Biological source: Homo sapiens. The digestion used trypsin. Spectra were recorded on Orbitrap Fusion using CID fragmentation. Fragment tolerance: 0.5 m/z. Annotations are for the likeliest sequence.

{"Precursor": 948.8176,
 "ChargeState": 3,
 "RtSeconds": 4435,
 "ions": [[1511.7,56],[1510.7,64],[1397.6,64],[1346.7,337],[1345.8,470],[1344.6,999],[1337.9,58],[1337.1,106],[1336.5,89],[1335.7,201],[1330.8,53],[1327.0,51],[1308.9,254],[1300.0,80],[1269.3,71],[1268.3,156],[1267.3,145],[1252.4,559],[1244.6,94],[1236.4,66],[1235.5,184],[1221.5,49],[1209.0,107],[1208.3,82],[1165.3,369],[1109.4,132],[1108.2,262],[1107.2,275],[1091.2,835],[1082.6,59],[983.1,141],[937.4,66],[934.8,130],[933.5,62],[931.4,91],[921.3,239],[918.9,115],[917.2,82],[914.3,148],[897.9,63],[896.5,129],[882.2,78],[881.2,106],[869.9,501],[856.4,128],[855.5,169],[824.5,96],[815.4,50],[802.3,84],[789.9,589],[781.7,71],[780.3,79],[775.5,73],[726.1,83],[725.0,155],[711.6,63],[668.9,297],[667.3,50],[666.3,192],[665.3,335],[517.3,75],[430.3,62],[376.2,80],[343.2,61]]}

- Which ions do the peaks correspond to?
  * 376.2 = y1
* 665.3 = y3
* 780.3 = y4
* 881.2 = y5
* 1267.3 = y8
* 1208.3 = y16^2
* 343.2 = b1
* 430.3 = b2
* 517.3 = b3
* 815.4 = b6
* 1335.7 = b8
* 725.0 = b9^2
* 789.9 = b10^2
* 869.9 = b11^2
* 1235.5 = b17^2
* 1107.2 = y7 or y14-H2O^2
* 666.3 = y3 isotope

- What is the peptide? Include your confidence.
  [TMT6plex]-LSSPSNYK[TMT6plex]LEC[Carbamidomethyl]PETDC[Carbamidomethyl]EK[TMT6plex] [very strong, 99%]

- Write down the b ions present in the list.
  b1, b2, b3, b6, b8, b9, b10, b11 and b17.